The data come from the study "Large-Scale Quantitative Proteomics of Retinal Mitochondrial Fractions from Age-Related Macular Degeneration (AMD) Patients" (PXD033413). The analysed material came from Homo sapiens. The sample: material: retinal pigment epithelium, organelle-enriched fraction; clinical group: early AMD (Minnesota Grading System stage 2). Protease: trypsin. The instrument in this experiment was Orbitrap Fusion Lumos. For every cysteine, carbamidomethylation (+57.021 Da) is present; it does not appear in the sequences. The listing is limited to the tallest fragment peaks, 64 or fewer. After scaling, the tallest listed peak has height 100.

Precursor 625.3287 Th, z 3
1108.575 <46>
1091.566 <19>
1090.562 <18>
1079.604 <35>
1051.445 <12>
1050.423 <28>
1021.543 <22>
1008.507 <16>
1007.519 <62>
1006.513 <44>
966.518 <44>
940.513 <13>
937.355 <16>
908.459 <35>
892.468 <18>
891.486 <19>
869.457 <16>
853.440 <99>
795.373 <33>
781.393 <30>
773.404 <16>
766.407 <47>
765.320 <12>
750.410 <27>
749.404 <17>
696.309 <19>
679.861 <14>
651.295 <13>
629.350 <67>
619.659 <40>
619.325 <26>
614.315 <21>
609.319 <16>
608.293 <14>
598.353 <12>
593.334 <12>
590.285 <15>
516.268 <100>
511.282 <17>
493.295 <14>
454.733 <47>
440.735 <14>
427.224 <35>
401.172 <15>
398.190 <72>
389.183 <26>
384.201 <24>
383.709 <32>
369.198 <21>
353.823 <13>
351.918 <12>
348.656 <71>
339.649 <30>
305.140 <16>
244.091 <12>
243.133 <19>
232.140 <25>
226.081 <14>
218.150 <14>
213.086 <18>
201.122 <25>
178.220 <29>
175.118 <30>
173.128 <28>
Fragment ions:
175.118: y1 +R
232.140: y2 +G
369.198: y3 +H
516.268: y4 +F
629.350: y5 +I
766.407: y6 +H
383.709: y6(2+)
853.440: y7 +S
427.224: y7(2+)
966.518: y8 +L
1079.604: y9 +L
401.172: b3 +ERD
305.140: b5(2+) +AH
696.309: b6 +S
348.656: b6(2+)
795.373: b7 +V
398.190: b7(2+)
908.459: b8 +L
454.733: b8(2+)
1021.543: b9 +L
1108.575: b10 +S
679.861: b12(2+) +HI
339.649: b6-H2O(2+)
389.183: b7-H2O(2+)
1090.562: b10-H2O
614.315: b11-H2O(2+)
619.325: precursor-H2O(3+)
619.659: precursor-NH3(3+)
173.128: internal LS-CO
201.122: internal LS
1091.566: b10-H2O+i
Leading candidate: ERDAHSVLLSHIFHGR
Chance of being right: 0.99
Formula: C82H128N28O23 | Theoretical neutral mass: 1872.9707 Da | Precursor error: -3.4 ppm | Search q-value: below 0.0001 | Protein match: GDH/6PGL endoplasmic bifunctional protein (H6PD, O95479) | Protein positions: 454-469 | Organism: Homo sapiens | Order not fixed by the main ion series: E1-D3, A4-H5